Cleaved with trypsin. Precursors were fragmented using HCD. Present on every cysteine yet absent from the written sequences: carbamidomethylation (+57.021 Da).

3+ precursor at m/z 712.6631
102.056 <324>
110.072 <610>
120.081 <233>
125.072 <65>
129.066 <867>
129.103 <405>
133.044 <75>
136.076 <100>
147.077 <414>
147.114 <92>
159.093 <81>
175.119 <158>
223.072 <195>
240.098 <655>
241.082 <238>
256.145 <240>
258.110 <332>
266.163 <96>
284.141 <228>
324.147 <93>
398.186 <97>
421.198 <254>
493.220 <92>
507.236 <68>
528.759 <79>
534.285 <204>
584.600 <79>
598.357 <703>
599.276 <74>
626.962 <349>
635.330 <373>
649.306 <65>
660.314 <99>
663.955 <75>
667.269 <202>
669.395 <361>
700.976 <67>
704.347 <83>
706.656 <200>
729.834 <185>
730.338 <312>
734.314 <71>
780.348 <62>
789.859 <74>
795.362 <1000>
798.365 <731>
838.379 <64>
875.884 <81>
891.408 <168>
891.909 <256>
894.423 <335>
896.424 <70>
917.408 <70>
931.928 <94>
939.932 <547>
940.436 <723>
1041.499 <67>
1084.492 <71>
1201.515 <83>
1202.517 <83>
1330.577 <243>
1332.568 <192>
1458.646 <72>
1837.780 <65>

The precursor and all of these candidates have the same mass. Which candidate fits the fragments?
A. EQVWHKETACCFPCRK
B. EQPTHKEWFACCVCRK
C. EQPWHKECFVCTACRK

Chosen: C (EQPWHKECFVCTACRK). How many b and y ions match? 3 for A, 4 for B and 15 for C.

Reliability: near certain, 99%
Peaks accounted for: 147.11 y1; 534.29 y4; 635.33 y5; 795.36 y6; 398.19 y6(2+); 894.42 y7; 1041.50 y8; 1201.52 y9; 1330.58 y10; 1458.65 y11; 729.83 y11(2+); 798.37 y12(2+); 891.41 y13(2+); 939.93 y14(2+); 626.96 y14(3+); 258.11 b2; 129.10 y1-H2O; 789.86 y12-NH3(2+); 240.10 b2-H2O; 241.08 b2-NH3; 102.06 a1; 706.66 parent-H2O(3+); 256.15 int PW-CO; 266.16 int HK; 284.14 int PW; 324.15 int WH; 421.20 int PWH; 110.07 imm. H; 120.08 imm. F; 133.04 imm. C(cam); 159.09 imm. W; 730.34 y11(2+)+i; 891.91 y13(2+)+i; 940.44 y14(2+)+i; 1202.52 y9+i